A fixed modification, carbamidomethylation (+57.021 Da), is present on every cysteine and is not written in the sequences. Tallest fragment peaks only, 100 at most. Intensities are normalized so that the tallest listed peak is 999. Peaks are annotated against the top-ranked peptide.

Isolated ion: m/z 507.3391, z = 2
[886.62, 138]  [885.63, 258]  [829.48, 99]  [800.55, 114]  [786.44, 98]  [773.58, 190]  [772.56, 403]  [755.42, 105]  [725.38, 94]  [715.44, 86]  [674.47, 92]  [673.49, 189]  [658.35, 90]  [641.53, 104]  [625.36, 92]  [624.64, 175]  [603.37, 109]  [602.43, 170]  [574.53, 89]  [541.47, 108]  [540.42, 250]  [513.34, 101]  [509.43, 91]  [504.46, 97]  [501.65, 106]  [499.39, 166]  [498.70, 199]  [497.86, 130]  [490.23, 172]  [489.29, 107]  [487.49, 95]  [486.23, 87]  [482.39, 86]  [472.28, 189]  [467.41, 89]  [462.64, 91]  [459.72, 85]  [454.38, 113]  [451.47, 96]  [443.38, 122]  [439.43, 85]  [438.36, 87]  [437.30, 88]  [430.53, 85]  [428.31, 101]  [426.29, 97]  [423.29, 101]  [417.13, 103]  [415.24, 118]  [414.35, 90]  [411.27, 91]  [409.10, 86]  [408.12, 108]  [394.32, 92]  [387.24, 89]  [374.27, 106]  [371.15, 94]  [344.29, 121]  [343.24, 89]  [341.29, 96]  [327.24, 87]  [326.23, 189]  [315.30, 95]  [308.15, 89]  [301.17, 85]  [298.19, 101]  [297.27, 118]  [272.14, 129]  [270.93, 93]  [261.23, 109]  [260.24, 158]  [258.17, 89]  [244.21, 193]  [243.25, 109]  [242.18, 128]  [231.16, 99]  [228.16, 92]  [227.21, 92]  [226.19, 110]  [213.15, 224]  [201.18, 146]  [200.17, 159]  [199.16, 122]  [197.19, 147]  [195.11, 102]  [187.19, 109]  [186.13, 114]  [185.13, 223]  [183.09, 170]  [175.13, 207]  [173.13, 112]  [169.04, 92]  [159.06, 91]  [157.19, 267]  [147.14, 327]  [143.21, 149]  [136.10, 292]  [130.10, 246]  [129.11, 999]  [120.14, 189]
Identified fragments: 147.14 (y1); 260.24 (y2); 602.43 (y5); 673.49 (y6); 772.56 (y7); 885.63 (y8); 242.18 (b2); 341.29 (b3); 513.34 (b5); 641.53 (b6); 129.11 (y1-H2O); 394.32 (b4-H2O); 674.47 (y6 13C); 773.58 (y7 13C); 886.62 (y8 13C)
Leading candidate: KLVATQIIK, probability 99%
Modified residues: none; Formula: C47H88N12O12; Theoretical neutral mass: 1012.6645 Da; Precursor error: -0.8 ppm; Explained intensity: 25%; Bond coverage: 8 of 8; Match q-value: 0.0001; Stretches of unproven order: none

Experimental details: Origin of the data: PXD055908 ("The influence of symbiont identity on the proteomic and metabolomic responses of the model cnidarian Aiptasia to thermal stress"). Source organism: Exaiptasia diaphana. Recorded for this sample: material: host tissue fraction (symbionts removed). Digestion enzyme: trypsin. The fragmentation method was HCD, and the measurements were made on Orbitrap Fusion Lumos. Low-resolution MS/MS; allow 0.5 m/z on fragment masses.